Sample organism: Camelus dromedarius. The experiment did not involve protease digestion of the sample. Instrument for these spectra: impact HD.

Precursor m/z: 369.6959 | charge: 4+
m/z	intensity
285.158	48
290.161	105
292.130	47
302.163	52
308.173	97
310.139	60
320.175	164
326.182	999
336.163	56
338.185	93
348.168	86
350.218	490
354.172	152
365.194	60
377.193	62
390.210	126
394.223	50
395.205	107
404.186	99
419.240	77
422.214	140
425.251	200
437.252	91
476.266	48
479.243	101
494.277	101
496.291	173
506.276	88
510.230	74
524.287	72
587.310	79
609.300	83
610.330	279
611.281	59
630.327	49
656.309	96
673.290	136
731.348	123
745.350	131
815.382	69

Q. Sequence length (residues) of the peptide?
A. A total of 14 residues.

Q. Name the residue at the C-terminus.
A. L/I = leucine or isoleucine.

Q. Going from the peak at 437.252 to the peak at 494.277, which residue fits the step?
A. A residue mass of 57.021, that of glycine (G), matches the observed gap of 57.025.

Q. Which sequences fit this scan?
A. VHLSGDEKNAVHGL 99%

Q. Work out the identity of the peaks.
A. 285.158 -> internal-NAV, 308.173 -> y3-H2O, 326.182 -> y3, 338.185 -> internal-HLS, 350.218 -> b3, 365.194 -> prec-H2O(4+), 395.205 -> internal-HLSG, 419.240 -> b4-H2O, 422.214 -> internal-NAVH, 425.251 -> y4, 437.252 -> b4, 476.266 -> b5-H2O, 494.277 -> b5, 496.291 -> y5, 609.300 -> b6, 610.330 -> y6

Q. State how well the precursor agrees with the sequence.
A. Since the calculated m/z is 369.6955, the error works out to +1.1 ppm.

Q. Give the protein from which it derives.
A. Hemoglobin subunit beta (HBB, P68231), residues 2 to 15; number of other genes with the same peptide: 1.